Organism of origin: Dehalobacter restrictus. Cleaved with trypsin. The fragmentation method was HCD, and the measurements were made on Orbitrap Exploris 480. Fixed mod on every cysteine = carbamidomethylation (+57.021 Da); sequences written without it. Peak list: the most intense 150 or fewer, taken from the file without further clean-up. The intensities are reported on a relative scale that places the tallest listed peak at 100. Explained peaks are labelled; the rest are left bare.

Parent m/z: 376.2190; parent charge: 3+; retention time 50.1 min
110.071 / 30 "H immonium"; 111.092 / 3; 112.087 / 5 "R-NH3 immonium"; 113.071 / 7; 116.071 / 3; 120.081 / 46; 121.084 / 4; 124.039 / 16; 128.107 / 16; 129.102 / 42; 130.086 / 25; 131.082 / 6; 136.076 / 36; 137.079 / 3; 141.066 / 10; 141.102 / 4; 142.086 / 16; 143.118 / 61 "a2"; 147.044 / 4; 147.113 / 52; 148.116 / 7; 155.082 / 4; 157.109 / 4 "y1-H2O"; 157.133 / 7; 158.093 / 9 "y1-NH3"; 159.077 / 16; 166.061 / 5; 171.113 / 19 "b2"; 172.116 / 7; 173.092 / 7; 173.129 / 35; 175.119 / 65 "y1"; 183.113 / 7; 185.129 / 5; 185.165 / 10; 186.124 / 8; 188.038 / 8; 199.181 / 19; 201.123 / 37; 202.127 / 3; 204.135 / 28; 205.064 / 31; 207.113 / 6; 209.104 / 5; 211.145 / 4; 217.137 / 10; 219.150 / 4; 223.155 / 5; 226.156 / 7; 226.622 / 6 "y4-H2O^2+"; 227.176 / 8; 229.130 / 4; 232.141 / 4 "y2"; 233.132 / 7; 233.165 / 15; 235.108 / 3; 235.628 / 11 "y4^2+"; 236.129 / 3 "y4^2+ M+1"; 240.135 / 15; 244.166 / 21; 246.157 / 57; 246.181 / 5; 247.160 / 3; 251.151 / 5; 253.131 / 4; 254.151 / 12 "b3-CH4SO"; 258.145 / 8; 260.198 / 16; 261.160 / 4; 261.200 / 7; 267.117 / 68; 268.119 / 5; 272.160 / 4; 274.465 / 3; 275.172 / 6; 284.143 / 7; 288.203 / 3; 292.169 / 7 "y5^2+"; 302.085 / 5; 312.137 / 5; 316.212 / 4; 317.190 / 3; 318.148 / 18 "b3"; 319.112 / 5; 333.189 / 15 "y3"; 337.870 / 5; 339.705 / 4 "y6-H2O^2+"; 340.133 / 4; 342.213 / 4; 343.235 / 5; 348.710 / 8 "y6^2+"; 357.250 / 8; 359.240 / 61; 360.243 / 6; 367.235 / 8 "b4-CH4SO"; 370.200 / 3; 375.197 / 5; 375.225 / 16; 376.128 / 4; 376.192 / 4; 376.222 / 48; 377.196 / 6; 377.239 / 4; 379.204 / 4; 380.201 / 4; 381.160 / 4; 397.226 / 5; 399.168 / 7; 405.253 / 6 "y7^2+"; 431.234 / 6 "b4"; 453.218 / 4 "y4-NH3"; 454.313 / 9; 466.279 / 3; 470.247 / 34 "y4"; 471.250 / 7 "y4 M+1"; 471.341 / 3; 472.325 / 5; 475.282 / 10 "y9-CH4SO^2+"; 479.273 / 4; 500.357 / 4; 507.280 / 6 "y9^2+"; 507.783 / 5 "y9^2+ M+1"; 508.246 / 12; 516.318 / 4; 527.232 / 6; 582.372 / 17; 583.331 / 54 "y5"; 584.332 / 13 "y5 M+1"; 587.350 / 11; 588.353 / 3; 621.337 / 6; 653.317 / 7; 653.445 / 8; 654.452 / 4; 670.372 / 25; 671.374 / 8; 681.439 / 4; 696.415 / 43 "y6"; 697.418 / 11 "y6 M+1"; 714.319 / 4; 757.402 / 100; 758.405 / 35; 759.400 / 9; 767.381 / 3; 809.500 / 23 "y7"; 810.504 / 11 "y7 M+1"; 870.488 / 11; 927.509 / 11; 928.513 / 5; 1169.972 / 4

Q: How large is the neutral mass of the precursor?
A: From (m/z − 1.00728) × 3 we get 1125.635 Da.

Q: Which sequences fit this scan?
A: LGM[+15.9949]IILHTGR (prob. 99%)

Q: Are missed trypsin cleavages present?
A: The peptide contains none.